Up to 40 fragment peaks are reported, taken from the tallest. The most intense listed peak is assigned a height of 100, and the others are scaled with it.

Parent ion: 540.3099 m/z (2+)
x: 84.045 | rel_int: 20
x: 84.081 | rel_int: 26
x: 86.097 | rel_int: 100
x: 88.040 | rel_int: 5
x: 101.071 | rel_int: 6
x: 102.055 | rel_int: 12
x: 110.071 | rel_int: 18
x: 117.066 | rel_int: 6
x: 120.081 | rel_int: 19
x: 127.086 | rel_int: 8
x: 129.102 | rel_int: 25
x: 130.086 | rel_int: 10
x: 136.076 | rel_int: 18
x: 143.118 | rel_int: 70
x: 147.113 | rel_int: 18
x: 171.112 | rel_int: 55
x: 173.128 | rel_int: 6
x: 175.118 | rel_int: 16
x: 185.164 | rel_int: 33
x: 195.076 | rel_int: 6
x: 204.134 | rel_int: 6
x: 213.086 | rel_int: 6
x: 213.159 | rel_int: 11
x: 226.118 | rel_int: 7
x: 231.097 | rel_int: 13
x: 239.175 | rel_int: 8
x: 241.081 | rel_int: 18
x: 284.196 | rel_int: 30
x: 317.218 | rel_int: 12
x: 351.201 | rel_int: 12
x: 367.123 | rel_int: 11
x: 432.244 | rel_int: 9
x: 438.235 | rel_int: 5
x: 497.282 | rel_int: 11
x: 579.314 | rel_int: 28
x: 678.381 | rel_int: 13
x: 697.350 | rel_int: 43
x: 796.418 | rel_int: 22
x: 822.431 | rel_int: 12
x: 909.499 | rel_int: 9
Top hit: AVLVGTTSFGK
Probability: 99%
Runners-up: none close
Chemical formula: C49H82N12O15
Mass error: +2.8 ppm
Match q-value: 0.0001
Order not shown by the fragments: A1-V2, G5-T7
Marked peaks:
x: 84.045 | rel_int: 20 | label: ?
x: 84.081 | rel_int: 26 | label: Imm-K-NH3
x: 86.097 | rel_int: 100 | label: Imm-L/I
x: 88.040 | rel_int: 5 | label: ?
x: 101.071 | rel_int: 6 | label: ?
x: 102.055 | rel_int: 12 | label: ?
x: 110.071 | rel_int: 18 | label: ?
x: 117.066 | rel_int: 6 | label: ?
x: 120.081 | rel_int: 19 | label: Imm-F
x: 127.086 | rel_int: 8 | label: ?
x: 129.102 | rel_int: 25 | label: y1-H2O
x: 130.086 | rel_int: 10 | label: y1-NH3
x: 136.076 | rel_int: 18 | label: ?
x: 143.118 | rel_int: 70 | label: a2
x: 147.113 | rel_int: 18 | label: y1
x: 171.112 | rel_int: 55 | label: b2
x: 173.128 | rel_int: 6 | label: ?
x: 175.118 | rel_int: 16 | label: ?
x: 185.164 | rel_int: 33 | label: int(VL-CO)
x: 195.076 | rel_int: 6 | label: ?
x: 204.134 | rel_int: 6 | label: y2
x: 213.086 | rel_int: 6 | label: ?
x: 213.159 | rel_int: 11 | label: int(VL)
x: 226.118 | rel_int: 7 | label: ?
x: 231.097 | rel_int: 13 | label: ?
x: 239.175 | rel_int: 8 | label: ?
x: 241.081 | rel_int: 18 | label: ?
x: 284.196 | rel_int: 30 | label: b3
x: 317.218 | rel_int: 12 | label: ?
x: 351.201 | rel_int: 12 | label: y3
x: 367.123 | rel_int: 11 | label: ?
x: 432.244 | rel_int: 9 | label: ?
x: 438.235 | rel_int: 5 | label: y4
x: 497.282 | rel_int: 11 | label: ?
x: 579.314 | rel_int: 28 | label: ?
x: 678.381 | rel_int: 13 | label: ?
x: 697.350 | rel_int: 43 | label: y7
x: 796.418 | rel_int: 22 | label: y8
x: 822.431 | rel_int: 12 | label: ?
x: 909.499 | rel_int: 9 | label: y9

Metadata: Enzymatic digestion was performed using trypsin. Acquired on Q Exactive with HCD.